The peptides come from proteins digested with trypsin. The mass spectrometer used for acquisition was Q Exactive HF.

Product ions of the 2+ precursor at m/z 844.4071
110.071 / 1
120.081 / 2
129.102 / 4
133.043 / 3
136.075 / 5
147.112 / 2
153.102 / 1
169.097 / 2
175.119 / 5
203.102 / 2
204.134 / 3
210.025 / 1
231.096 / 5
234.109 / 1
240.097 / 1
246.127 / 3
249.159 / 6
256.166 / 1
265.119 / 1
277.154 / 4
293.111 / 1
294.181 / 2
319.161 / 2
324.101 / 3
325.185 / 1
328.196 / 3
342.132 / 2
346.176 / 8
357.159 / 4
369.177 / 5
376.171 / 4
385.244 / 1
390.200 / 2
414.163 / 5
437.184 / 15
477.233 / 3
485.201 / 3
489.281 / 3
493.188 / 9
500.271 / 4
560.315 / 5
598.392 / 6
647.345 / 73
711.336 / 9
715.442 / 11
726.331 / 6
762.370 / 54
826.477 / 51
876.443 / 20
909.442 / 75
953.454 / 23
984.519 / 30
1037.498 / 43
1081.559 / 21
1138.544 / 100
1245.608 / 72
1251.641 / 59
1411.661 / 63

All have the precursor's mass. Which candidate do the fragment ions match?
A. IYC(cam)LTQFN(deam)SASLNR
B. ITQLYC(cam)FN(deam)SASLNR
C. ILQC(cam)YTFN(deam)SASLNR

A, namely IYC(cam)LTQFN(deam)SASLNR. How many b and y ions match? 12 for A, 6 for B and 6 for C.

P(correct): 99%
Fragment matches:
m/z 175.119: y1+
m/z 489.281: y4+
m/z 560.315: y5+
m/z 647.345: y6+
m/z 762.370: y7+
m/z 909.442: y8+
m/z 1037.498: y9+
m/z 1138.544: y10+
m/z 1251.641: y11+
m/z 1411.661: y12+
m/z 277.154: b2+
m/z 437.184: b3+
m/z 249.159: a2+
m/z 324.101: internal-YC(cam)
m/z 120.081: F immonium
m/z 133.043: C(cam) immonium
m/z 136.075: Y immonium